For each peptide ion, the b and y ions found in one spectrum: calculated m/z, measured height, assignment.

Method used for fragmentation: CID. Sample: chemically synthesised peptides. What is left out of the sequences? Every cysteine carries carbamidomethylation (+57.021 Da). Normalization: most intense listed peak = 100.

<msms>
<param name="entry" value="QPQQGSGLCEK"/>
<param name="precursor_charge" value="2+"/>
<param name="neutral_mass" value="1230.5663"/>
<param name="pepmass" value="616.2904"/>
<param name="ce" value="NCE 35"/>
<m_z>226.12 276.16 303.65 347.17 354.18 375.68 436.19 439.71 482.24 503.73 539.26 549.27 552.26 606.29 626.29 683.31 693.32 750.35 796.39 878.40 956.43 1006.46 1085.47 1103.52</m_z>
<intensity>1.0 10.5 0.3 0.2 12.3 0.5 60.5 1.1 0.8 32.1 0.5 11.1 4.0 59.3 0.3 0.3 33.0 100.0 2.6 29.4 0.4 9.0 1.5 0.6</intensity>
<annotation>"b2" "y2" "y5^2+" "y6^2+" "b3" "y7^2+" "y3" "y8^2+" "b4" "y9^2+" "b5" "y4" "y10^2+" "y5" "b6" "b7" "y6" "y7" "b8" "y8" "b9" "y9" "b10" "y10"</annotation>
</msms>

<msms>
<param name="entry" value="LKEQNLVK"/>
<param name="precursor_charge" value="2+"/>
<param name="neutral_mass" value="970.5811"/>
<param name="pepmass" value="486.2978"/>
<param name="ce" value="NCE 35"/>
<m_z>147.11 242.19 246.18 301.19 307.17 359.27 363.71 365.71 371.23 413.25 429.76 473.31 499.29 601.37 613.33 726.41 730.41 825.48 858.50</m_z>
<intensity>3.2 13.7 2.8 0.4 0.2 2.1 0.9 0.1 9.2 0.6 40.6 3.1 0.7 9.2 1.0 4.9 100.0 20.4 2.9</intensity>
<annotation>"y1" "b2" "y2" "y5^2+" "b5^2+" "y3" "b6^2+" "y6^2+" "b3" "b7^2+" "y7^2+" "y4" "b4" "y5" "b5" "b6" "y6" "b7" "y7"</annotation>
</msms>

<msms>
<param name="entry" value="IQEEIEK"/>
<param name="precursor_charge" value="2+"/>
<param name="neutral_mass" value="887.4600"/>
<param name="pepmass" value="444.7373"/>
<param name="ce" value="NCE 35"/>
<m_z>147.11 242.15 276.16 324.17 371.19 388.20 389.24 500.24 518.28 613.32 647.32 742.36 775.38</m_z>
<intensity>1.5 29.6 3.0 0.1 3.5 8.9 3.0 1.9 5.8 1.7 100.0 2.6 21.5</intensity>
<annotation>"y1" "b2" "y2" "y5^2+" "b3" "y6^2+" "y3" "b4" "y4" "b5" "y5" "b6" "y6"</annotation>
</msms>

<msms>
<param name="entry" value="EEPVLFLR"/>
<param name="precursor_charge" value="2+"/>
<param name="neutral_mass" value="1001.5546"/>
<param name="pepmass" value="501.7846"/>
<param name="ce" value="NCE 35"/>
<m_z>175.12 259.09 288.20 324.22 356.15 372.74 435.27 437.26 455.21 548.36 568.30 647.42 715.37 744.48 828.45 873.52</m_z>
<intensity>6.2 12.1 79.4 0.1 0.3 100.0 91.4 41.7 1.2 37.9 2.9 2.3 0.8 41.8 0.9 0.1</intensity>
<annotation>"y1" "b2" "y2" "y5^2+" "b3" "y6^2+" "y3" "y7^2+" "b4" "y4" "b5" "y5" "b6" "y6" "b7" "y7"</annotation>
</msms>

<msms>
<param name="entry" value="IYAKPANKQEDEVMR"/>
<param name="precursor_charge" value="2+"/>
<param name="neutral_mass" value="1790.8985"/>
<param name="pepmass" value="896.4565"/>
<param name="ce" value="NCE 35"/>
<m_z>277.15 306.16 348.19 405.23 476.29 507.79 534.27 573.34 574.77 610.29 644.38 649.30 658.82 694.35 722.86 743.88 758.38 758.42 778.34 809.40 839.91 886.51 906.40 1014.57 1034.49 1143.62 1148.54 1219.57 1258.64 1316.63 1387.69 1444.72 1486.75 1515.76 1617.79</m_z>
<intensity>4.0 0.5 4.0 2.5 1.6 0.1 16.7 1.1 0.8 1.0 1.1 5.8 9.2 0.1 19.8 0.2 22.1 22.1 3.4 0.3 8.2 0.9 6.0 0.5 5.7 3.2 5.5 3.9 12.0 100.0 1.9 1.7 1.0 2.0 1.4</intensity>
<annotation>"b2" "y2" "b3" "y3" "b4" "b9^2+" "y4" "b5" "y9^2+" "y10^2+" "b6" "y5" "y11^2+" "b12^2+" "y12^2+" "b13^2+" "y13^2+" "b7" "y6" "b14^2+" "y14^2+" "b8" "y7" "b9" "y8" "b10" "y9" "y10" "b11" "y11" "b12" "y12" "b13" "y13" "b14"</annotation>
</msms>

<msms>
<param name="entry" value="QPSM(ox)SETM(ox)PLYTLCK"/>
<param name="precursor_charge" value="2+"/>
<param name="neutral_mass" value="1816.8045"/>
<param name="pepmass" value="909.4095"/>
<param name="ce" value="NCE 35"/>
<m_z>307.14 313.15 420.23 460.19 521.26 521.28 547.22 636.30 676.26 684.34 753.34 777.31 797.42 845.38 894.48 924.34 1021.40 1041.51 1134.48 1142.56 1271.60 1297.54 1358.63 1398.59 1505.67 1511.68 1592.70 1671.71 1689.75</m_z>
<intensity>9.8 1.0 13.1 1.4 45.8 45.8 1.9 3.8 4.6 31.7 5.6 7.8 19.9 100.0 90.2 2.1 0.2 13.9 3.7 24.2 7.7 4.8 12.8 1.6 1.2 3.6 3.0 2.1 0.9</intensity>
<annotation>"y2" "b3" "y3" "b4" "y8^2+" "y4" "b5" "y10^2+" "b6" "y5" "y12^2+" "b7" "y6" "y14^2+" "y7" "b8" "b9" "y8" "b10" "y9" "y10" "b11" "y11" "b12" "y12" "b13" "y13" "b14" "y14"</annotation>
</msms>

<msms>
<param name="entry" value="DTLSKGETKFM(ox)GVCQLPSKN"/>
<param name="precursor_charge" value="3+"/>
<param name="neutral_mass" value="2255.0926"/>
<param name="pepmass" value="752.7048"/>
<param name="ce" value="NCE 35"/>
<m_z>217.08 223.12 261.16 273.15 330.17 348.19 366.18 417.20 445.24 473.24 480.75 545.29 554.29 558.32 575.27 602.31 627.81 648.81 656.32 686.38 705.85 712.85 731.36 763.38 785.87 827.90 832.40 846.41 849.89 856.41 906.44 920.46 945.48 954.96 960.50 963.97 998.48 1002.50 1020.52 1062.53 1107.57 1149.54 1254.60 1296.61 1311.62 1410.69 1424.70 1525.75 1698.78 1811.87</m_z>
<intensity>1.7 0.4 3.4 0.7 4.1 2.5 1.6 8.5 39.1 1.5 1.5 16.1 5.9 9.5 3.0 6.5 4.2 3.9 9.1 36.2 9.1 10.4 100.0 10.6 5.4 5.4 9.7 17.1 15.1 55.0 78.7 17.9 5.6 5.6 14.4 23.9 16.1 10.7 9.6 18.2 11.4 3.5 13.5 3.5 0.2 2.1 0.3 0.4 0.3 0.7</intensity>
<annotation>"b2" "y4^2+" "y2" "b5^2+" "b3" "y3" "b7^2+" "b4" "y4" "y8^2+" "b9^2+" "b5" "b10^2+" "y5" "y10^2+" "b6" "b11^2+" "y11^2+" "b12^2+" "y6" "b13^2+" "y12^2+" "b7" "y13^2+" "b14^2+" "y14^2+" "b8" "y7" "b15^2+" "y15^2+" "b16^2+" "y16^2+" "y8" "b17^2+" "b9" "y17^2+" "b18^2+" "y9" "y18^2+" "b19^2+" "b10" "y10" "b11" "y11" "b12" "b13" "y12" "y13" "b15" "b16"</annotation>
</msms>